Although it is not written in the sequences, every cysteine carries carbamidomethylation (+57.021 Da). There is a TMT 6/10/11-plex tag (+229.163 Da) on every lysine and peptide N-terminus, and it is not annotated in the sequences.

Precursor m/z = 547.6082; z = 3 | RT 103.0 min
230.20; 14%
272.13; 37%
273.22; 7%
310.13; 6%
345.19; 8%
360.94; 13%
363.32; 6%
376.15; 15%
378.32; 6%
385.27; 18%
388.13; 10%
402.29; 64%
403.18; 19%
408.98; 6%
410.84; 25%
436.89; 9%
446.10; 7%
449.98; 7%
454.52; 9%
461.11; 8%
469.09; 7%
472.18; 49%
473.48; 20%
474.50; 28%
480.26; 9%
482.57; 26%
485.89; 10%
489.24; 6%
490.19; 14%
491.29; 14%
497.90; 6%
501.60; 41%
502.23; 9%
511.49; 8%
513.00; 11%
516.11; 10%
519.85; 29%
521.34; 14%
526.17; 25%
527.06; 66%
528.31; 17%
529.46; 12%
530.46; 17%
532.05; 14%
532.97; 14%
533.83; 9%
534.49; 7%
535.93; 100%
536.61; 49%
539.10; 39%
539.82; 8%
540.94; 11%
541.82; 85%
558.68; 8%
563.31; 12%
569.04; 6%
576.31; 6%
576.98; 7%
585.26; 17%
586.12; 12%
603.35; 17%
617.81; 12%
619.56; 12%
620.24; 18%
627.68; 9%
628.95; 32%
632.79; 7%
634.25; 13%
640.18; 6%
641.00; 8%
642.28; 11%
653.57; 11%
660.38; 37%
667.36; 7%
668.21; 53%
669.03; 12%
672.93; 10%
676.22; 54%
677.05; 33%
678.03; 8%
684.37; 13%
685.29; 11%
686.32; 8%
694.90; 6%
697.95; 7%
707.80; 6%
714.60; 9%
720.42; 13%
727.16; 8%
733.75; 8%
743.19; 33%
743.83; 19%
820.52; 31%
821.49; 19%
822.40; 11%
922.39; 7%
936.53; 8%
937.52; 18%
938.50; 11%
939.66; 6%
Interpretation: NFQTTCGMSLPR (0.99)
Modifications: only the fixed ones
Molecular formula: C66[13C]4H114N19[15N]O21S2
Calculated mass: 1639.8013 Da
Matched intensity: 23%
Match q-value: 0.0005
Protein: Rho GTPase-activating protein 21 (ARHGAP21, Q5T5U3)
Location: 598-609
Species: Homo sapiens
Peak annotations:
272.13  y2
385.27  y3
410.84  y7++
472.18  y4
491.29  b2 or b6++
519.85  b7++
541.82  prec-H2O+++
585.26  b8++ or y5-H2O
603.35  y5
628.95  b9++
660.38  y6
720.42  b4
820.52  y7

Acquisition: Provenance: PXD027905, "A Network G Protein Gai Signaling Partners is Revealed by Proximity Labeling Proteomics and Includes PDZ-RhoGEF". The material is from Homo sapiens. The digesting enzyme was trypsin. The measurements used Orbitrap Fusion as the mass spectrometer and CID for fragmentation. Low-resolution MS/MS; allow 0.5 m/z on fragment masses.